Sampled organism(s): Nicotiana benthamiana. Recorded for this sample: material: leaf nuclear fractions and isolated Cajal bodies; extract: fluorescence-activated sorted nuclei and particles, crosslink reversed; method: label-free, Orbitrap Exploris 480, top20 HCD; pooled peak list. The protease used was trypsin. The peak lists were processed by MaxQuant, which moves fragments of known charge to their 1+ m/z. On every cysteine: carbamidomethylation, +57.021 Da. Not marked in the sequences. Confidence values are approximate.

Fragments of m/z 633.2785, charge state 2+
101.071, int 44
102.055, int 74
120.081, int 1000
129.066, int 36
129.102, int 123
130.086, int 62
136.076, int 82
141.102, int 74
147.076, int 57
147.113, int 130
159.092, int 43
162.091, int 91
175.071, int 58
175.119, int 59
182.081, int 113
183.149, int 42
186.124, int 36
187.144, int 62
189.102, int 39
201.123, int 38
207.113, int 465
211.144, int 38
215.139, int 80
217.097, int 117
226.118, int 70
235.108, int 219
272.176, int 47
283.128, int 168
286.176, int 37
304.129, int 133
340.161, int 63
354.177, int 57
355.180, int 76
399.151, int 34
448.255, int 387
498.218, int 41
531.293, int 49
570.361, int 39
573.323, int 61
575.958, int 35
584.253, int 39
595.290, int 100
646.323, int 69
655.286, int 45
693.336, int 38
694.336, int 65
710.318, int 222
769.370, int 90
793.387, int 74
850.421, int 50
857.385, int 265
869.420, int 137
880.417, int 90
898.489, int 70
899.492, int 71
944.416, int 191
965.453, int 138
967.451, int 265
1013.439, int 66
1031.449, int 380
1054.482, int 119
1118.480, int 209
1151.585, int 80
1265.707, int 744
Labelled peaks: y1 +K (147.113) | y4 +PGF (448.255) | y5 +M(+15.99) (595.290) | y6 +D (710.318) | y7 +F (857.385) | y8 +S (944.416) | y9 +S (1031.449) | y10 +S (1118.480) | b2 +FS (235.108) | y1-H2O (129.102) | y1-NH3 (130.086) | y5-CH4SO (531.293) | y6-CH4SO (646.323) | y7-CH4SO (793.387) | y8-CH4SO (880.417) | y9-CH4SO (967.451) | y9-H2O (1013.439) | y10-CH4SO (1054.482) | b2-H2O (217.097) | b3-H2O (304.129) | a2 (207.113) | int SS-CO (147.076) | int SS (175.071) | imm. F (120.081)
Top candidate: FSSSFDM(+15.99)PGFK (confidence 0.99)
Mods: oxidation on M7 | Elemental formula: C58H80N12O18S | Monoisotopic mass: 1264.5434 Da | Measured neutral mass: 1264.542 Da